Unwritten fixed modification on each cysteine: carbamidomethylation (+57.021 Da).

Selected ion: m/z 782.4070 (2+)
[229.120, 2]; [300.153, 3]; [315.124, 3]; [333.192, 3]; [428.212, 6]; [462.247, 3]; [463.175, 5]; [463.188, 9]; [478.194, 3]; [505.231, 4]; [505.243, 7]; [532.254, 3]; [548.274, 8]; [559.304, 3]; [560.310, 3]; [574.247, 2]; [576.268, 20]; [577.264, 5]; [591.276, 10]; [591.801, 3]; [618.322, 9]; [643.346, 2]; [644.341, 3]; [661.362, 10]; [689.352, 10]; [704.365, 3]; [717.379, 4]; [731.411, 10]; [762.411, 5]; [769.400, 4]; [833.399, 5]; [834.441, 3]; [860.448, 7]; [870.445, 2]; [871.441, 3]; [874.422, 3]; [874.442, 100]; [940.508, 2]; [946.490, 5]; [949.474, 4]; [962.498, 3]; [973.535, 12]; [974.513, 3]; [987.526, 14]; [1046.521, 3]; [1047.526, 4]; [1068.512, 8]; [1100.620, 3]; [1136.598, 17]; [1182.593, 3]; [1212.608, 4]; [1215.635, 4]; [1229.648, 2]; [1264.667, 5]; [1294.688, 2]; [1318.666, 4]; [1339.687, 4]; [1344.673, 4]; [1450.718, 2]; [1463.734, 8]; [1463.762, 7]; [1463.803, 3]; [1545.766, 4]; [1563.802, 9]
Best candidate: IDAQYLELIGDWK 0.99
Modifications: none
Formula: C73H110N16O22
Calculated mass: 1562.7981 Da
Mass error: +0.9 ppm
Backbone bonds with an ion: 10 of 12
Measured neutral mass: 1562.799 Da
Order not shown by the fragments: G10-D11, W12-K13
Peaks accounted for: b2 229.120, b3 300.153, y2 333.192, b4 428.212, internal DAQY 478.194, y4 505.243, b5-NH3 574.247, b5 591.276, y5 618.322, b6 704.365, y6 731.411, b7 833.399, y7 860.448, b8 946.490, y8 973.535, y9 1136.598, y10 1264.667, y11-NH3 1318.666, y12 1450.718, p 1563.802
Probably co-isolated: AFEDLLPDSITWR, charge 2, m/z 781.90; its peaks: y3 462.247, b5 576.268, b6 689.352, y7 874.442, y8 987.526, y10 1215.635, y11 1344.673

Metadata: The biological material was derived from Chryseobacterium nematophagum. The sample: material: culture supernatant (secreted proteins); time: overnight culture; extract: TCA precipitation. Digestion of the proteins employed trypsin. Recorded on timsTOF HT.